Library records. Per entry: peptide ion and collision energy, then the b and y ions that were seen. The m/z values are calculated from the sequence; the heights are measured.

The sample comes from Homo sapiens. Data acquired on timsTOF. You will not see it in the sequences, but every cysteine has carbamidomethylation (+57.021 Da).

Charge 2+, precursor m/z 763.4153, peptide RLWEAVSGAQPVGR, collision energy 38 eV
428.262	566	y4
556.320	527	y5
585.314	519	b4
684.379	535	y7
755.420	999	b6
870.479	511	y9
941.516	425	y10
970.510	283	b9
1098.569	677	b10
1256.638	299	y12
1351.712	165	b13
1369.722	802	y13

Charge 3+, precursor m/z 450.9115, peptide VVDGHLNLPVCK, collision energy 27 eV
307.143	335	y2
406.212	485	y3
490.771	613	y8(2+)
503.265	330	y4
508.251	330	b5
519.282	519	y9(2+)
576.795	801	y10(2+)
616.349	382	y5
621.336	283	b6
626.329	999	y11(2+)
730.392	245	y6
843.476	288	y7
945.515	203	b9

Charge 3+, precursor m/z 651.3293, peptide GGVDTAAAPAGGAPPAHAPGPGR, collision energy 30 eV
329.146	549	b4
430.193	306	b5
478.757	999	y10(2+)
483.267	362	y5
501.230	612	b6
514.275	724	y11(2+)
554.305	375	y6
571.297	874	y13(2+)
572.267	337	b7
606.815	412	y14(2+)
643.305	905	b8
655.342	818	y15(2+)
690.860	518	y16(2+)
691.363	643	y7
726.379	506	y17(2+)
761.897	612	y18(2+)
762.401	418	y8
811.394	475	b10
812.397	787	b20(2+)
812.421	319	y19(2+)
859.453	450	y9
869.935	549	y20(2+)
956.506	400	y10
1141.586	287	y13
1309.676	162	y15

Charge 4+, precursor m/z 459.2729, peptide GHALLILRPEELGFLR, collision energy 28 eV
266.125	412	b3
288.203	520	y2
379.209	987	b4
435.271	54	y3
437.785	515	b8(2+)
492.293	999	y4
605.377	599	y5
615.354	230	y10(2+)
734.420	285	y6
874.562	357	b8
960.515	272	y8
1100.657	248	b10

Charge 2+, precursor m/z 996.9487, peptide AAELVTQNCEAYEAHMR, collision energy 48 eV
272.124	870	b3
385.208	482	b4
443.218	982	y3
484.277	999	b5
514.255	362	y4
585.324	405	b6
806.361	594	y6
877.398	362	y7
1116.499	603	b10
1166.472	431	y9
1280.515	525	y10

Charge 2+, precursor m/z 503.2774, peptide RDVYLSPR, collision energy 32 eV
272.135	539	b2
371.204	168	b3
472.288	999	y4
534.267	495	b4
635.351	919	y5
647.351	884	b5
734.383	371	b6
734.420	521	y6
831.436	292	b7
849.446	530	y7